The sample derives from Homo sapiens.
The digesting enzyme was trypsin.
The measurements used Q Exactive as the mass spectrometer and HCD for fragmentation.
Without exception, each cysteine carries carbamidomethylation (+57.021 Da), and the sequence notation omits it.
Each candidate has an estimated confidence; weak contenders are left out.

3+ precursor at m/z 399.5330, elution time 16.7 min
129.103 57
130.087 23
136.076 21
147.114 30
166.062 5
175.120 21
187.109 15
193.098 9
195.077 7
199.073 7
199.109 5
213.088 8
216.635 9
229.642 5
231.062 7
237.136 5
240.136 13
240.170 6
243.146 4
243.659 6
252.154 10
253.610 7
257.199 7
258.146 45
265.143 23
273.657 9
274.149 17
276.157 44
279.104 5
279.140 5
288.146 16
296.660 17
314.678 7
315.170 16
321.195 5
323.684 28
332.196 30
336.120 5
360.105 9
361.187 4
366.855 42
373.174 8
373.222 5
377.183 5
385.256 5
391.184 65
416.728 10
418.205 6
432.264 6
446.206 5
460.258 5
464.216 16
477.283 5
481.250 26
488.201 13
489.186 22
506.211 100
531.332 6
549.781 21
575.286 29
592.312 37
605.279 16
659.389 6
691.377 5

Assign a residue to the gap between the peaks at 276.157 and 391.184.
The observed gap, 115.027, agrees with the residue mass of aspartate (D), 115.027.

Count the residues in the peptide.
A total of 10 residues.

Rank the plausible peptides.
KKGYN(deam)VN(deam)DEK
ID confidence: very strong

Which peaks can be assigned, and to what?
- 506.211: y4
- 391.184: y3
- 129.103: b2 2+
- 258.146: y2-H2O
- 276.157: y2
- 592.312: b5
- 147.114: y1
- 575.286: b5-NH3
- 130.087: y1-NH3
- 489.186: y4-NH3
- 136.076: immonium Y
- 296.660: b5 2+
- 605.279: y5
- 288.146: b5-NH3 2+
- 464.216: KGYN(deam) internal
- 488.201: y4-H2O
- 360.105: N(deam)DE internal
- 373.174: y3-H2O
- 253.610: y4 2+
- 231.062: N(deam)D internal
- 257.199: b2
- 240.170: b2-NH3
- 460.258: b4-NH3
- 336.120: GYN(deam) internal
- 477.283: b4
- 691.377: b6

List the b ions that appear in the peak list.
b2, b4, b5 and b6.